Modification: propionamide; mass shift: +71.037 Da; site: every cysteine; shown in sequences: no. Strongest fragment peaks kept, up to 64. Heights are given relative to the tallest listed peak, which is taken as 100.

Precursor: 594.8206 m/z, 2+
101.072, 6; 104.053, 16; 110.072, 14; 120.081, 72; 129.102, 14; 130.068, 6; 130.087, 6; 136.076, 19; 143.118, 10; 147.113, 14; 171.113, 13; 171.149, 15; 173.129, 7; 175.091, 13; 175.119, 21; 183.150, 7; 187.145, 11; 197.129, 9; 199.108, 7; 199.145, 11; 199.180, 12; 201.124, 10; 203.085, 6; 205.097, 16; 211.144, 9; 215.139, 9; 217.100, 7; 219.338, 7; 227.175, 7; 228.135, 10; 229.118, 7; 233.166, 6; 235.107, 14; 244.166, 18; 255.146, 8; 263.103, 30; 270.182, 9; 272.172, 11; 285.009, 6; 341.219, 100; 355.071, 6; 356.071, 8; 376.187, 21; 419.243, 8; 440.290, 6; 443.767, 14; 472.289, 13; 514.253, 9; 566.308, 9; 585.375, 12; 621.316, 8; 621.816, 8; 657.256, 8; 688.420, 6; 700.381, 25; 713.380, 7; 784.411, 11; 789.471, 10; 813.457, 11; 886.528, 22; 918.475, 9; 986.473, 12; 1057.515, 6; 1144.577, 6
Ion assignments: 147.11 [y1 +K]; 244.17 [y2 +P]; 341.22 [y3 +P]; 813.46 [y7]; 263.10 [b2 +FD]; 376.19 [b3 +L]; 129.10 [y1-H2O]; 130.09 [y1-NH3]; 235.11 [a2]; 104.05 [imm M]; 120.08 [imm F]
Sequences that fit:
* FDLIIMDPPK | 0.99
Mods: none | Formula: C56H89N11O15S | Monoisotopic mass: 1187.6260 Da | Explained intensity: 37% | Backbone bonds with an ion: 5 of 9 | Order not fixed by the main ion series: F1-D2, I4-D7

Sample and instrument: Protease for the digest: trypsin. Measurements were performed with Q Exactive as the instrument.